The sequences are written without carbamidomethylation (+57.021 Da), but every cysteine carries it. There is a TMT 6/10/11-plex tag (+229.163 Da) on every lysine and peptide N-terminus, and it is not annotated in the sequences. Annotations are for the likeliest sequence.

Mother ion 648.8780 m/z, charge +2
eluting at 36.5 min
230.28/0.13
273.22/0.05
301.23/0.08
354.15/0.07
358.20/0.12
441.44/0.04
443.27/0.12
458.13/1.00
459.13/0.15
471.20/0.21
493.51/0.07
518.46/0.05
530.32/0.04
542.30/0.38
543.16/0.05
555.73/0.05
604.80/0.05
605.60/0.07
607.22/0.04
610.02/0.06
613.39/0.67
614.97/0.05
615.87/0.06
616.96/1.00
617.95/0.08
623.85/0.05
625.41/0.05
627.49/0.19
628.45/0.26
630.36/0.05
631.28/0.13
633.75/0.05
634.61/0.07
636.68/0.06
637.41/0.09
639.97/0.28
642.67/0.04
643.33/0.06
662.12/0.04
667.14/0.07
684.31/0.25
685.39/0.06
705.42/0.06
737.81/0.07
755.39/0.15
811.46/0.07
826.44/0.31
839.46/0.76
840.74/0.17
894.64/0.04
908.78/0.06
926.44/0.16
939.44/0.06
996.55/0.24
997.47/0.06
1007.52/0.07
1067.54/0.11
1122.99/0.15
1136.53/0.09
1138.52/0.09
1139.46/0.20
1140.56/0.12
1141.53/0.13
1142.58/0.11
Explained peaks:
458.13: y4
839.46: b7
613.39: b5
542.30: b4
826.44: y8
639.97: prec-H2O(2+)
684.31: y6
996.55: y10
471.20: b3
926.44: b8
755.39: y7
459.13: y4 isotope
358.20: b2
443.27: a3
301.23: b1
811.46: a7
354.15: y3-NH3
685.39: y6 isotope
997.47: y10 isotope
939.44: y9
273.22: a1
543.16: b4 isotope
Call: AGLAAPESPVR
Confidence: high
Other possibilities: n/a
Modified residues: only the fixed ones
Molecular formula: C54[13C]4H98N15[15N]O17
Calculated mass: 1295.7400 Da
Mass error: +1.1 ppm
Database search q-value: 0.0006
Protein: Microtubule-associated serine/threonine-protein kinase 4 (Mast4, Q811L6)
Position in protein: 1769-1779
Protein's organism: Mus musculus
Measured neutral mass: 1295.741 Da
Order taken from the database: P6-E7, P9-R11

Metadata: The study's record names Homo sapiens and Mus musculus. Experimental condition: material: hippocampus; tmt channels: Ubqln2 knockout and wild type littermates mixed; method: TMT10-plex SPS-MS3, Orbitrap Fusion; fraction: 2. The peptides come from proteins digested with trypsin. Dissociation method: CID. Low-resolution MS/MS; allow 0.5 m/z on fragment masses.